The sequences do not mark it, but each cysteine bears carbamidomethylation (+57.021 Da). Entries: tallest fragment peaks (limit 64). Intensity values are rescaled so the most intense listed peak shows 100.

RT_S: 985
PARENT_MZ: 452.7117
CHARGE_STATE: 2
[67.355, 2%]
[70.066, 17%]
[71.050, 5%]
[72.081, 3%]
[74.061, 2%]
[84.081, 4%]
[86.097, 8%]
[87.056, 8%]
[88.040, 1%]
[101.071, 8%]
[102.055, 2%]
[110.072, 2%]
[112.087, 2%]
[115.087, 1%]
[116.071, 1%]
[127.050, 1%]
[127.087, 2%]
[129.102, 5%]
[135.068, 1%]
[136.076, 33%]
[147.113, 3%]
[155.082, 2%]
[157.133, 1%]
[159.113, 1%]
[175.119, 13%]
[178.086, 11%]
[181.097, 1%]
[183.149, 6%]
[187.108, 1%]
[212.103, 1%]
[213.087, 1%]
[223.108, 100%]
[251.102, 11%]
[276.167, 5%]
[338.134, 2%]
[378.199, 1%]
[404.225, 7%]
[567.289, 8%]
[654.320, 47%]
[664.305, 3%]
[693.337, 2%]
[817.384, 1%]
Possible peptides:
1. SYSYQTR (prob. 0.99)
Formula: C39H57N11O14; Mass error: +0.2 ppm; From protein: Plasminogen activator inhibitor 1 (SERPINE1, A0A8C0SB04); Species: Canis lupus; Cleavage: one end was not made by the enzyme; Stretches of unproven order: none
Fragment assignments:
74.061	imm T
101.071	imm Q
112.087	imm R-NH3
136.076	imm Y
175.119	y_1
223.108	a_2
251.102	b_2
276.167	y_2
338.134	b_3
404.225	y_3
567.289	y_4
654.320	y_5
817.384	y_6

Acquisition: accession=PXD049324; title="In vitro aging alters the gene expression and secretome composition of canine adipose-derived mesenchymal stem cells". The sample was obtained from Canis lupus familiaris. Sample details: strain: adipose-derived mesenchymal stem cells; material: secretome (conditioned culture medium); health: healthy donor; medium: serum-free DMEM low glucose, 48 h; extract: TCA/deoxycholate protein precipitation, trypsin digest. Proteins were proteolysed with trypsin. Acquired on Q Exactive Plus.